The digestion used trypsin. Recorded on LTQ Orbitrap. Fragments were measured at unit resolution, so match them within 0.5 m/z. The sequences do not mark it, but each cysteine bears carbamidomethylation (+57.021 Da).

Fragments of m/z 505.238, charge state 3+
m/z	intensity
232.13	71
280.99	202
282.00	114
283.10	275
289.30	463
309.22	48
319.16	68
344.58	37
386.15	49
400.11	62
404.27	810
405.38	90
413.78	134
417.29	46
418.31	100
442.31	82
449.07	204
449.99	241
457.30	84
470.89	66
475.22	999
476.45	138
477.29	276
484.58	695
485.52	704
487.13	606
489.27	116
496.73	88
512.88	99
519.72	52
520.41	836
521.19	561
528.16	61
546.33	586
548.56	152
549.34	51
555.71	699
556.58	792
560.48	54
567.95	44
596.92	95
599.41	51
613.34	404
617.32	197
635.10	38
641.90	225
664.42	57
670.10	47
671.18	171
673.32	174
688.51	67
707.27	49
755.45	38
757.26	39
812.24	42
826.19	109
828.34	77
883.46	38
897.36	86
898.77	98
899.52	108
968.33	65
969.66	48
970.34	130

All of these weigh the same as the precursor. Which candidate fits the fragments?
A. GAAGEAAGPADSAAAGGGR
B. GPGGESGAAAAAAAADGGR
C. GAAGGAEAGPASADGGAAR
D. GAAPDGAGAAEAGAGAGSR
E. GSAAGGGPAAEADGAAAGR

B
Matching the b and y ions to the spectrum gives 6 for A, 16 for B, 6 for C, 2 for D and 8 for E.

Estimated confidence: confident
Explained peaks: 232.13 y2 | 289.30 y3 | 309.22 y7²⁺ | 386.15 y4-H2O | 404.27 y4 | 405.38 y4 isotope | 413.78 b11²⁺ | 442.31 y11-H2O²⁺ | 457.30 y5-H2O or a6 | 475.22 y5 | 484.58 b13²⁺ | 487.13 y12²⁺ | 520.41 b14²⁺ | 546.33 y6 | 555.71 b15²⁺ | 599.41 y7-H2O | 613.34 b8 or b16²⁺ | 617.32 y7 | 641.90 b17²⁺ | 688.51 y8 | 755.45 b10 | 897.36 b12